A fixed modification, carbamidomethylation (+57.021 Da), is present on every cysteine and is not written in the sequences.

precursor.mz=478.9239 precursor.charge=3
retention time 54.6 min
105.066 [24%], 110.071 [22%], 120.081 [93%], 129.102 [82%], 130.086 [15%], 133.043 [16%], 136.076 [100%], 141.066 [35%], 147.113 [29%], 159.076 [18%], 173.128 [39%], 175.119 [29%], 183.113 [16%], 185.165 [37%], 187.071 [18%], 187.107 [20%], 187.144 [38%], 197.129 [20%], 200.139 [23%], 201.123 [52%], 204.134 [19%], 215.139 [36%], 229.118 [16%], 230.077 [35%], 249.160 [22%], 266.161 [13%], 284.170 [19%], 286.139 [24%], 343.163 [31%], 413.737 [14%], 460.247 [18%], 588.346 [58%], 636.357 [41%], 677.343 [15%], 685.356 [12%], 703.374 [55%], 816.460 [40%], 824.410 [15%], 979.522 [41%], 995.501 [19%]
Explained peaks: 129.102 y1-H2O; 130.086 y1-NH3; 136.076 Imm-Y; 147.113 y1; 187.107 y2-NH3; 200.139 a2; 204.134 y2; 343.163 b3; 588.346 y5; 685.356 y6-H2O; 703.374 y6; 816.460 y7; 979.522 y8
ID: INDLYIDLRDGK
ID confidence: near certain
Theoretical neutral mass: 1433.7514 Da | Cleavages seen: 7 of 11 | Protein: Calponin-homology (CH) domain-containing protein (DPMN_099629, A0A9D4LE94) | Species: Dreissena polymorpha | Precursor neutral mass: 1433.750 Da | Order not shown by the fragments: I1-D3, L8-D10

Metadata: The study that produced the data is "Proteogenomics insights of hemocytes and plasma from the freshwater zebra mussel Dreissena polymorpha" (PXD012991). This sample is of Dreissena polymorpha origin. The proteins had been digested by trypsin. Instrument of acquisition: Q Exactive.